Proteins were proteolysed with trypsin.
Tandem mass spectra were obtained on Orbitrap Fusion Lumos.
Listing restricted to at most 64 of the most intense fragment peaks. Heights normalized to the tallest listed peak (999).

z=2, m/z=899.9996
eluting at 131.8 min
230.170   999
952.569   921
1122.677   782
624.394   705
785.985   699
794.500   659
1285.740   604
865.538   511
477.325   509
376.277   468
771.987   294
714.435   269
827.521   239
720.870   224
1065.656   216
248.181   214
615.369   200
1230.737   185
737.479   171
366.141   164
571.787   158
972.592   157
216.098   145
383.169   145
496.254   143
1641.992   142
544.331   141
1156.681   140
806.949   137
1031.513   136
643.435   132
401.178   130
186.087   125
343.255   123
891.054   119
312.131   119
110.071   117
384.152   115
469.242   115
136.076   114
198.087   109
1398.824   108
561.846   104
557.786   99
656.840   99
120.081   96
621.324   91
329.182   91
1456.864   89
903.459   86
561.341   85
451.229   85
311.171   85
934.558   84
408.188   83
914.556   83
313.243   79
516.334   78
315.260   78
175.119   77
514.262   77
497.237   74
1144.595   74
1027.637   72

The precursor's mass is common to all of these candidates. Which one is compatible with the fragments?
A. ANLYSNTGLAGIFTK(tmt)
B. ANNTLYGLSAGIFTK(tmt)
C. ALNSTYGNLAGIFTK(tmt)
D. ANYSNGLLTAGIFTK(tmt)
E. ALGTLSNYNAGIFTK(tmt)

The peptide is ANNTLYGLSAGIFTK(tmt) (B).

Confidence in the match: 0.99
Peak identities:
120.081,imm F
136.076,imm Y
186.087,b2+
198.087,int. NT-H2O
216.098,int. NT
230.170,intact tag
311.171,int. NTL-H2O
329.182,int. NTL
376.277,y1+
383.169,b4-H2O+
384.152,b4-NH3+
401.178,b4+
477.325,y2+
496.254,b5-H2O+
497.237,b5-NH3+
514.262,b5+
561.846,y9++
624.394,y3+
737.479,y4+
794.500,y5+
865.538,y6+
934.558,y7-H2O+
952.569,y7+
1065.656,y8+
1122.677,y9+
1285.740,y10+
1398.824,y11+